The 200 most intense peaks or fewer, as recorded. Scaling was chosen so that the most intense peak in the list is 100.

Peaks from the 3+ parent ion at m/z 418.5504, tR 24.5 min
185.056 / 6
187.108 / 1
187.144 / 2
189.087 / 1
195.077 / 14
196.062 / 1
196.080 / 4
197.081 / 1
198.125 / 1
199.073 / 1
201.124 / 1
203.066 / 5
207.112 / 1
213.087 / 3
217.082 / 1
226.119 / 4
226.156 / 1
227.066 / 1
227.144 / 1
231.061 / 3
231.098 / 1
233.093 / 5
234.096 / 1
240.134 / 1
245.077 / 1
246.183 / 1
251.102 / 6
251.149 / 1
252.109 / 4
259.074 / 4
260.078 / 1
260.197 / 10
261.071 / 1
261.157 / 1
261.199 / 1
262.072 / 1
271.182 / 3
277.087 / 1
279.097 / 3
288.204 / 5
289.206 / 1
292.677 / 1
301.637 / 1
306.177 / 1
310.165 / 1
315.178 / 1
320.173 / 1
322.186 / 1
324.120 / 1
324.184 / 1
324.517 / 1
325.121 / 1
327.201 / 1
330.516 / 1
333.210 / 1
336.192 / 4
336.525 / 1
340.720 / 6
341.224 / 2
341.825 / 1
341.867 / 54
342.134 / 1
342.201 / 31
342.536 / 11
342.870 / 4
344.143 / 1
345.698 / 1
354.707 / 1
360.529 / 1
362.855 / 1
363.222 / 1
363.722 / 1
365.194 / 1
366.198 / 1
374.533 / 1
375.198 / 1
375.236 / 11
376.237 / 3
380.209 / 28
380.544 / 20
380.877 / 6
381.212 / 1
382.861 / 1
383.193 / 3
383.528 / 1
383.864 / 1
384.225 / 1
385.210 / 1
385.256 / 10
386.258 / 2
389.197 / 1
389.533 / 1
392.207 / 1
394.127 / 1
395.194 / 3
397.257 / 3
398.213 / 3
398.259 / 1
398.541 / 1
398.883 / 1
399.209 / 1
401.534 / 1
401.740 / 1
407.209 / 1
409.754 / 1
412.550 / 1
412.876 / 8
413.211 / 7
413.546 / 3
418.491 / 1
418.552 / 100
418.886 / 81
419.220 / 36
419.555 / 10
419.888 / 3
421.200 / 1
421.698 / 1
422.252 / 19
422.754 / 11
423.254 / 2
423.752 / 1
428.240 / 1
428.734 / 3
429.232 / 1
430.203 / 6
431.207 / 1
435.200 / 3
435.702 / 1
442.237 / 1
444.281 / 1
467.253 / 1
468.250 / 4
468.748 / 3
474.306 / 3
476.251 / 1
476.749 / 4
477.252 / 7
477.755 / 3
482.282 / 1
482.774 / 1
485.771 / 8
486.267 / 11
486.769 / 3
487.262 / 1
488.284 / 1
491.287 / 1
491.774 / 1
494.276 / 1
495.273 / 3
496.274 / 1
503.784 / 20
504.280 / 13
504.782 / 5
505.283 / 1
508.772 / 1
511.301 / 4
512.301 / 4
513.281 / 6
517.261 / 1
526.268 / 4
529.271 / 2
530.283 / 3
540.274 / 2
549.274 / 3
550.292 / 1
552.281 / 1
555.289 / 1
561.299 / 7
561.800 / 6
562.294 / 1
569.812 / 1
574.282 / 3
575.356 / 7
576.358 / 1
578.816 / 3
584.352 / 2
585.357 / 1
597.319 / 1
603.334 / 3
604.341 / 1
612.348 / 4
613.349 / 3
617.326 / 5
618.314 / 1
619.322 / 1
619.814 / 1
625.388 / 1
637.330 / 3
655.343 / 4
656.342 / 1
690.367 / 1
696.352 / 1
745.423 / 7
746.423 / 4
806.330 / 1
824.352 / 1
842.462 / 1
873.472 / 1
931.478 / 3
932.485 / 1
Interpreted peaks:
ion	m/z
y2 +LR	288.204
y3 +P	385.256
y4^2 +R	271.182
y7^2 +YYR	512.301
y7^3	341.867
y8^2 +D	569.812
y8^3	380.209
b2 +DD	231.061
b3 +Y	394.127
b6^2 +YRR	435.200
b8^2 +PL	540.274
y5-NH3^2	340.720
y6-NH3^2	422.252
y7-NH3^2	503.784
y8-NH3^2	561.299
a2	203.066
precursor-H2O^3	412.550
precursor-NH3^3	412.876
precursor^3	418.552
y2 13C	289.206
y5-NH3^2 13C	341.224
y7^3 13C	342.201
y7^3 13C2	342.536
y7^3 13C3	342.870
y8^3 13C	380.544
y8^3 13C2	380.877
y8^3 13C3	381.212
y3 13C	386.258
precursor-NH3^3 13C	413.211
precursor-NH3^3 13C2	413.546
precursor^3 13C	418.886
precursor^3 13C2	419.220
precursor^3 13C3	419.555
y6-NH3^2 13C	422.754
y6-NH3^2 13C2	423.254
y6-NH3^2 13C3	423.752
b6^2 13C	435.702
y7-NH3^2 13C	504.280
y7-NH3^2 13C2	504.782
y7-NH3^2 13C3	505.283
y8-NH3^2 13C	561.800
Candidate sequences:
1. DDYYRRPLR (high)
Formula: C55H84N18O16
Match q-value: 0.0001
From protein: Cystatin-SN (CST1, P01037)
Protein positions: 61-69
Taxon: Homo sapiens
Neutral mass: 1252.629 Da
Stretches of unproven order: Y4-R5

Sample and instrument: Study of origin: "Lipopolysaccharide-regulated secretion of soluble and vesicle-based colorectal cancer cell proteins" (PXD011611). The sample is from Homo sapiens. Six colorectal cancer cell lines were exposed to lipopolysaccharide or left untreated to mimic perioperative bacterial product exposure. Their secretomes were split into soluble and extracellular vesicle fractions and profiled by label-free proteomics. Recorded for this sample: health: colorectal cancer. Digestion of the proteins employed trypsin. Note that the data were acquired on Q Exactive with HCD fragmentation.